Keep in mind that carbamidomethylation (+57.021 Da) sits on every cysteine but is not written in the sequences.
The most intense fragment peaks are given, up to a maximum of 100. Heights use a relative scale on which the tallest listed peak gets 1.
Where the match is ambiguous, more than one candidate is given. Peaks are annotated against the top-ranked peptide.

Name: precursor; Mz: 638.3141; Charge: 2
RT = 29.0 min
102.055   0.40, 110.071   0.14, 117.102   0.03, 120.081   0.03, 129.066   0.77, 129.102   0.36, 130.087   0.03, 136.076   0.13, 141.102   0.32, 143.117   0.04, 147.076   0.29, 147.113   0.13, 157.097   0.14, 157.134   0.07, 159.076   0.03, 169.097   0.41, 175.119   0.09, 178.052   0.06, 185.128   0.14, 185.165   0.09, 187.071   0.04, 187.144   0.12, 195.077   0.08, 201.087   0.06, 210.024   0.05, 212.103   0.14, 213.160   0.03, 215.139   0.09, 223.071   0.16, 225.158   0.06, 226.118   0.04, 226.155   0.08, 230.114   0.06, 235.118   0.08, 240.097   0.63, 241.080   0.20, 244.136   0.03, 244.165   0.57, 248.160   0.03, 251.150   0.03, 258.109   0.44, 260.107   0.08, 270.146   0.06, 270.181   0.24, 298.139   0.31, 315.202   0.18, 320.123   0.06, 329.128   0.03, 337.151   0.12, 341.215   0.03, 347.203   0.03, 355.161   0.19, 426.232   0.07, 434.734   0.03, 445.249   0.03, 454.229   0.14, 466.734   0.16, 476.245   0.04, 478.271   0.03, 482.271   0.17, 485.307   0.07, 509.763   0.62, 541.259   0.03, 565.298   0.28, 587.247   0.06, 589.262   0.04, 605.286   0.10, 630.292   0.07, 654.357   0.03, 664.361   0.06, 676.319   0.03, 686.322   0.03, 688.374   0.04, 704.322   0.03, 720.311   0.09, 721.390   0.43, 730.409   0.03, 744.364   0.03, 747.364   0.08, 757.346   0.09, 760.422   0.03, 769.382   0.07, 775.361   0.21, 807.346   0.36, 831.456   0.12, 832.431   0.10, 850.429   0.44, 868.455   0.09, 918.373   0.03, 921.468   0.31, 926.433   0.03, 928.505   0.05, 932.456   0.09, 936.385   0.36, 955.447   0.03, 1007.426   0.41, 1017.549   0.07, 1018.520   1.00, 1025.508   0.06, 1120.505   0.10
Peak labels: {"y10": 1018.520, "b2-H2O": 240.097, "y10(2+)": 509.763, "y2": 244.165, "y8": 850.429, "b2": 258.109, "y7": 721.390, "int PA": 169.097, "a1": 102.055, "y1-H2O": 129.102, "int PA-CO": 141.102, "int PAE": 298.139, "y9": 921.468, "y5": 565.298, "b2-NH3": 241.080, "b3": 355.161, "y3": 315.202, "int PAEGV": 454.229, "int GV": 157.097, "imm Y": 136.076, "y1": 147.113, "b3-H2O": 337.151, "y2-H2O": 226.155, "int AE": 201.087, "a2": 230.114, "y6": 664.361, "int QP": 226.118, "int EG": 187.071, "int EG-CO": 159.076, "int PAEGVS": 541.259, "y1-NH3": 130.087}
Possible identities:
- EQPAEGVSYAPK	near certain, 99%
Modified residues: none; Precursor mass error: -0.5 ppm; Bonds covered: 9 of 11; From protein: Methionyl-tRNA formyltransferase (fmt, A0A9R0NVB5); Residues: 193-204

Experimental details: The sample is from Amycolatopsis mediterranei S699. Recorded for this sample: material: cells. Proteins were cut into peptides with trypsin. MS used: Q Exactive.